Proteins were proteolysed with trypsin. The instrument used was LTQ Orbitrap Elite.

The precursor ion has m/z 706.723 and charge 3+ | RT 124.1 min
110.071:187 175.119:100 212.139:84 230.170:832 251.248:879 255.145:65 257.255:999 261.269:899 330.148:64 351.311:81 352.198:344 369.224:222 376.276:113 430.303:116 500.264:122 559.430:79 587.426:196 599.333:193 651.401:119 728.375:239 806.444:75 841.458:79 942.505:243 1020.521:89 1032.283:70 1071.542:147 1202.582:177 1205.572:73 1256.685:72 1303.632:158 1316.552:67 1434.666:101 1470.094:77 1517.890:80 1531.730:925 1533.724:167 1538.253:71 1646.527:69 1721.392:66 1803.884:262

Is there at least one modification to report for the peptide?
Yes, the following: a TMT 6/10/11-plex tag on the N-terminus and a TMT 6/10/11-plex tag on K1.

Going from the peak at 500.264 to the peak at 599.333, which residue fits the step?
The gap equals 99.069 and corresponds to valine (V), which has a residue mass of 99.068.

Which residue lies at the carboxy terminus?
Arginine, symbol R.

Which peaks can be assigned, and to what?
175.119: y1 +R
369.224: y3 +PP
500.264: y4 +M
599.333: y5 +V
728.375: y6 +E
841.458: y7 +I
942.505: y8 +T
1071.542: y9 +E
1202.582: y10 +M
1303.632: y11 +T
1434.666: y12 +M
1531.730: y13 +P
587.426: b1 +[TMT6plex]-K[TMT6plex]
255.145: y2-NH3
352.198: y3-NH3
559.430: a1
330.148: int(PMT)
230.170: intact tag

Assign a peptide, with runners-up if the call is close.
[TMT6plex]-K[TMT6plex]PMTMETIEVMPPR (99%)

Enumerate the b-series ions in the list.
b1.